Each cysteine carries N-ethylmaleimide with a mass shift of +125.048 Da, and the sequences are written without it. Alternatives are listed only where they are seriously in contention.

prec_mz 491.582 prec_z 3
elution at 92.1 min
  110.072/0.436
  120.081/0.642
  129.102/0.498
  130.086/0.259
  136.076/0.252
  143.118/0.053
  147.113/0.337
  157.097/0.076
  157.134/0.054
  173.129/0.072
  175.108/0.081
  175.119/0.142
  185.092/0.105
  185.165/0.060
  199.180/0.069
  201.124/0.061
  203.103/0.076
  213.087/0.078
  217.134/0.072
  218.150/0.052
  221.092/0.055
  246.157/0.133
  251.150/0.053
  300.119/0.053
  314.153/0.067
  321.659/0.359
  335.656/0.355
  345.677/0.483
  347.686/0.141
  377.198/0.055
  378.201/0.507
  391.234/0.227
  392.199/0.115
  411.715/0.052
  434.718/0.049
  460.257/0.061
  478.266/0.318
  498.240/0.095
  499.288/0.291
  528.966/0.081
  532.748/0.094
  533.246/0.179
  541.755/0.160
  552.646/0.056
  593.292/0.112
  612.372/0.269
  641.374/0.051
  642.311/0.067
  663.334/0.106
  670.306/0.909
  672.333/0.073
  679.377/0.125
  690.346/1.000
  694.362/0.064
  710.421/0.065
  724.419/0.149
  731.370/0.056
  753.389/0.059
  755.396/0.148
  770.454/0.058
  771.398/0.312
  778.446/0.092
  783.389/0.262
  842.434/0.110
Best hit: FNDRHIPDSPFK
Match confidence: 99%
Alternative assignments: none
Modifications: none
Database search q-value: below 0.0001
Stretches of unproven order: N2-R4, P10-F11
Ions assigned:
  110.072/0.436 immonium H
  120.081/0.642 immonium F
  129.102/0.498 y1-H2O+
  130.086/0.259 y1-NH3+
  136.076/0.252 ?
  143.118/0.053 ?
  147.113/0.337 y1+
  157.097/0.076 int(SP-CO)
  157.134/0.054 ?
  173.129/0.072 ?
  175.108/0.081 ?
  175.119/0.142 ?
  185.092/0.105 int(SP)
  185.165/0.060 ?
  199.180/0.069 ?
  201.124/0.061 ?
  203.103/0.076 ?
  213.087/0.078 int(PD)
  217.134/0.072 ?
  218.150/0.052 ?
  221.092/0.055 ?
  246.157/0.133 ?
  251.150/0.053 int(HI)
  300.119/0.053 int(PDS)
  314.153/0.067 ?
  321.659/0.359 ?
  335.656/0.355 b5++
  345.677/0.483 y6++
  347.686/0.141 ?
  377.198/0.055 ?
  378.201/0.507 ?
  391.234/0.227 y3+
  392.199/0.115 b6++
  411.715/0.052 ?
  434.718/0.049 ?
  460.257/0.061 y4-H2O+
  478.266/0.318 y4+
  498.240/0.095 b8++
  499.288/0.291 ?
  528.966/0.081 ?
  532.748/0.094 b9-H2O++
  533.246/0.179 b4+
  541.755/0.160 b9++
  552.646/0.056 ?
  593.292/0.112 y5+
  612.372/0.269 ?
  641.374/0.051 ?
  642.311/0.067 a5+
  663.334/0.106 y11++
  670.306/0.909 b5+
  672.333/0.073 y6-H2O+
  679.377/0.125 ?
  690.346/1.000 y6+
  694.362/0.064 ?
  710.421/0.065 ?
  724.419/0.149 ?
  731.370/0.056 ?
  753.389/0.059 ?
  755.396/0.148 a6+
  770.454/0.058 ?
  771.398/0.312 ?
  778.446/0.092 ?
  783.389/0.262 b6+
  842.434/0.110 ?

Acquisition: Taxonomy: Drosophila melanogaster. The sample: strain: S2R+; material: cells; genotype: control knockdown (lacZ dsRNA). Proteins were proteolysed with trypsin. Fragmentation by HCD; spectra measured on Q Exactive Plus.